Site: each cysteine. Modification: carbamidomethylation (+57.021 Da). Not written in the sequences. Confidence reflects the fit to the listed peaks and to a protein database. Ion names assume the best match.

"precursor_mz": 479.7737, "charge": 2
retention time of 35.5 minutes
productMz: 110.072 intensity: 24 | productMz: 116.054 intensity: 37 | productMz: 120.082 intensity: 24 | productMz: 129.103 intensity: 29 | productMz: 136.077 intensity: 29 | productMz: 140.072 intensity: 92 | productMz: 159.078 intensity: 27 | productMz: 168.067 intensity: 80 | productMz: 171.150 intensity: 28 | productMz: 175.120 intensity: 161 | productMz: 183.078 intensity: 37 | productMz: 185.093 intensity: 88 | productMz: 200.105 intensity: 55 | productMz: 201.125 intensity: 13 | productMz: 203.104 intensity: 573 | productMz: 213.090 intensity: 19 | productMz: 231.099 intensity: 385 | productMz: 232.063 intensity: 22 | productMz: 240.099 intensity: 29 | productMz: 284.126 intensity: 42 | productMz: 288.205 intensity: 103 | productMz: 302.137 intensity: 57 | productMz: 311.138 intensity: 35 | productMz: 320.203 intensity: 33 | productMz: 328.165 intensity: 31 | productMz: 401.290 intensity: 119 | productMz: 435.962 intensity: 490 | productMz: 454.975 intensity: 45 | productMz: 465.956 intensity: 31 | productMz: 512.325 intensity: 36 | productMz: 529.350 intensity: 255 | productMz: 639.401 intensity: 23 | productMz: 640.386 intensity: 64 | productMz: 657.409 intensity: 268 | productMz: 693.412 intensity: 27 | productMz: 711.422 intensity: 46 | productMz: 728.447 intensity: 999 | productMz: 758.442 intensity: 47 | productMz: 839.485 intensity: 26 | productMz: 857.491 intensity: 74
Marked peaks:
y1: 175.12
y2: 288.21
y3: 401.29
y4: 529.35
y5: 657.41
y6: 728.45
y7: 857.49
b2: 231.10
b3: 302.14
y4-NH3: 512.33
y5-NH3: 640.39
y6-NH3: 711.42
y7-H2O: 839.49
b2-H2O: 213.09
b3-H2O: 284.13
a2: 203.10
int. AQ: 200.11
int. AQQ: 328.17
Likeliest peptide: TEAQQLLR 0.99
Share of listed intensity explained: 72%
Backbone bonds with an ion: 7 of 7
From protein: Forkhead box protein J1 (FOXJ1, Q92949)
Location: 245-252
Neutral mass: 957.533 Da

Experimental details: Sample origin: Homo sapiens. Acquired with HCD fragmentation.